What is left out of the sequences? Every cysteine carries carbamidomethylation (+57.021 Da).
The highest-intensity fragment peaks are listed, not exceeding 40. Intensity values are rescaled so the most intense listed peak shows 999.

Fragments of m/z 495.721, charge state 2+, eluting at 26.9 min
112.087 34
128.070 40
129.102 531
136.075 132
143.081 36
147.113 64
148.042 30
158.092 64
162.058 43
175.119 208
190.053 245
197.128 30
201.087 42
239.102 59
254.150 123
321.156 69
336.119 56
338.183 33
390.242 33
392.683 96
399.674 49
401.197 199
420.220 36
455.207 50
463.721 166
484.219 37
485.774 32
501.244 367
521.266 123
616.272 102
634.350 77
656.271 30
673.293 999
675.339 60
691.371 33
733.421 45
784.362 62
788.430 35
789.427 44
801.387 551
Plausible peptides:
* [+42.0106]-M[+15.9949]KGDYYR	very high, 99%
Modified residues: acetylation on the N-terminus and oxidation on M1 | Molecular formula: C43H63N11O14S | Theoretical neutral mass: 989.4277 Da | Explained intensity: 71% | Bond coverage: 6 of 6 | Order taken from the database: none
Annotation: y5 673.293 | y6 801.387 | y3 501.244 | b1 190.053 | y1 175.119 | y6 2+ 401.197 | precursor-CH4SO 2+ 463.721 | imm. Y 136.075 | b2-CH4SO 254.150 | y4 616.272 | y6-NH3 2+ 392.683 | y2-NH3 321.156 | y1-NH3 158.092 | y6-NH3 784.362 | internal-GDY 336.119 | a1 162.058 | y3-NH3 484.219 | imm. R-NH3 112.087 | y2 338.183 | y5-NH3 656.271

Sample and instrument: Organism(s): Homo sapiens. Sample details: clinical group: histologically normal; time: adult; material: platelets; extract: SDS-PAGE gel protein fractionation; method: gel fractionation, LTQ Orbitrap Elite; fraction: 24. Enzymatic digestion was performed using trypsin. Fragmentation by HCD.